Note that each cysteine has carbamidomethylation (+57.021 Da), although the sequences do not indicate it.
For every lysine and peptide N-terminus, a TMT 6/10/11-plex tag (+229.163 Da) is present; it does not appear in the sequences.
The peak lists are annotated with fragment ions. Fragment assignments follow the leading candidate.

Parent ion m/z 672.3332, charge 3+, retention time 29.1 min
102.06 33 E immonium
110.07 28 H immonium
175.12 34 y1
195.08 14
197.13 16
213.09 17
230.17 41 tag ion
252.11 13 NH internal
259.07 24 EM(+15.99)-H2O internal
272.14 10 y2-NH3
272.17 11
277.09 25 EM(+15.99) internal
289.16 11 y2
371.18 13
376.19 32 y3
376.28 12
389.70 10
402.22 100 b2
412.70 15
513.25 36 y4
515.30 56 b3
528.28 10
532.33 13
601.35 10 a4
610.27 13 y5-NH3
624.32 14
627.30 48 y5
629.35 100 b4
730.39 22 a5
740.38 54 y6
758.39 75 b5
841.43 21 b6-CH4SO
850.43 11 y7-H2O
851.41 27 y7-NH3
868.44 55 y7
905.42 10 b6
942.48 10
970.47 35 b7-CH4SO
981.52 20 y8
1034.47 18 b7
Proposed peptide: GDLNEM(+15.99)EIQLNHSNR (0.99)
Modified residues: oxidation on M6 | Formula: C79[13C]4H136N25[15N]O30S | Mass error: +1.8 ppm | Bond coverage: 13 of 14 | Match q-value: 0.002 | Measured neutral mass: 2013.978 Da | Termini: one end was not made by the enzyme | Order taken from the database: G1-D2

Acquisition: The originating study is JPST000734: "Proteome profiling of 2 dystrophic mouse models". Source organism: Mus musculus. Conditions of this sample: strain: C57BL/6 background; material: tibialis anterior muscle; health: mixed: healthy and Duchenne muscular dystrophy models; time: 16 weeks of age; multiplexed genotypes: wild type, mdx, mdx52 (3 mice each); fraction: IEF fraction 61. Digestion of the proteins employed trypsin. Tandem mass spectra were obtained on Q Exactive by means of HCD fragmentation.